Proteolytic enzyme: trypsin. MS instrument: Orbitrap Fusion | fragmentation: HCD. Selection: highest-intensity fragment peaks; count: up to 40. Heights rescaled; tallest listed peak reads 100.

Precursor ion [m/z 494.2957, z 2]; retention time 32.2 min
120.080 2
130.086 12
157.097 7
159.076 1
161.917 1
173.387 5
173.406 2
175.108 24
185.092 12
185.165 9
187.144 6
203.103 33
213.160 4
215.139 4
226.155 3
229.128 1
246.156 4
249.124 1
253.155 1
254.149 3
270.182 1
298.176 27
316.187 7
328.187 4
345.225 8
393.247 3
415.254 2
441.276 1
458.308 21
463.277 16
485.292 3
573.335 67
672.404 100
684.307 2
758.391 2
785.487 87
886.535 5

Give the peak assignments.
a2 = 175.108, b2-H2O = 185.092, int(IV-CO) = 185.165, int(TI-CO) = 187.144, b2 = 203.103, int(IV) = 213.160, int(TI) = 215.139, y2-NH3 = 229.128, y2 = 246.156, b3-H2O = 298.176, b3 = 316.187, int(IVD) = 328.187, y3 = 345.225, y7 2+ = 393.247, b4 = 415.254, y4 = 458.308, p-H2O 2+ = 485.292, y5 = 573.335, y6 = 672.404, y7 = 785.487, y8 = 886.535

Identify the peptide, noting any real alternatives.
TTIVDLVAR, 99%

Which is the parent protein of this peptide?
Imidazole glycerol phosphate synthase subunit HisF (hisF, A0A0D8FRQ2), residues 60 to 68.

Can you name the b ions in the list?
b2, b3 and b4.

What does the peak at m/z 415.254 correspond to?
m/z 415.254, ion b4, the first 4 residues (TTIV), charge 1+.

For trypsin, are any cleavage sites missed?
Missed sites: 0.